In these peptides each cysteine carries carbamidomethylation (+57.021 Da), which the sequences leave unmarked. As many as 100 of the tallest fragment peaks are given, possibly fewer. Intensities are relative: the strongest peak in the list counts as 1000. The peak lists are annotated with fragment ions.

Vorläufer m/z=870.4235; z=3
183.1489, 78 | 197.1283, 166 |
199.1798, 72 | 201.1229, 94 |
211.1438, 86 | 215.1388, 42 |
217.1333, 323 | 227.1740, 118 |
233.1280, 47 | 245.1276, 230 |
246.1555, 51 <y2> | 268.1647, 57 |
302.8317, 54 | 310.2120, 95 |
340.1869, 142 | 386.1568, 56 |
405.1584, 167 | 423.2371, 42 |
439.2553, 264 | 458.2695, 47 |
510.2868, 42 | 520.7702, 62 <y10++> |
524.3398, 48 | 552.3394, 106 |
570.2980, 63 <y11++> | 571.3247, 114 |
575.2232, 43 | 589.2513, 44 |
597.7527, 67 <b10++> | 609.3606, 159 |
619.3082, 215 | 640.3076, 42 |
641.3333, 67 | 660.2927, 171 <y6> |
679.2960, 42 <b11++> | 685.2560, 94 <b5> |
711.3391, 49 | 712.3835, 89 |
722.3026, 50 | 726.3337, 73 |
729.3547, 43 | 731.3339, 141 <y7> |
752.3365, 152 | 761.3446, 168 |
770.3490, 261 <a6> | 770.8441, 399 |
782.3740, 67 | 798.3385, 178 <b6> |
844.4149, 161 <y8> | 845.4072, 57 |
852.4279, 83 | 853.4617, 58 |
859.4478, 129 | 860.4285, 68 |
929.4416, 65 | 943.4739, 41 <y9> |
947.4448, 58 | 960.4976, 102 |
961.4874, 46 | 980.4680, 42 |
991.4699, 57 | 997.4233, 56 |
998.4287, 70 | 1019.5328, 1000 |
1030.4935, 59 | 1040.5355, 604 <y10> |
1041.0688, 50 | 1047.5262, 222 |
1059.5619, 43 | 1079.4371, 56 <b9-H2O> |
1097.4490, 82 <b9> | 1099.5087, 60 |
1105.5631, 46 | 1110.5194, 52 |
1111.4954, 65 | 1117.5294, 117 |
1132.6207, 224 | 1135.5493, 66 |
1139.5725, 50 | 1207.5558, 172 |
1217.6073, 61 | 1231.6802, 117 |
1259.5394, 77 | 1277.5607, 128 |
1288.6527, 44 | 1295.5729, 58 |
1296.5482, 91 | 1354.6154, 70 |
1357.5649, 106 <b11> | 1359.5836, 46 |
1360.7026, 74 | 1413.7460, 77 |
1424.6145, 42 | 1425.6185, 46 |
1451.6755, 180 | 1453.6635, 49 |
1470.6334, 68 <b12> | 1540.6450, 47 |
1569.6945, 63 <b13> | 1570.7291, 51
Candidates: {"(ac)-FNDEHIPDSPYLVPVIAPSDDAR": "65%"}
Observed mass: 2608.249 Da

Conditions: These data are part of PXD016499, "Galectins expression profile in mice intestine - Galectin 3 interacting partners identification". Organism(s): Mus musculus. Sample details: strain: C57BL/6; material: jejunum enterocytes. The sample was digested using trypsin. Fragmentation: HCD.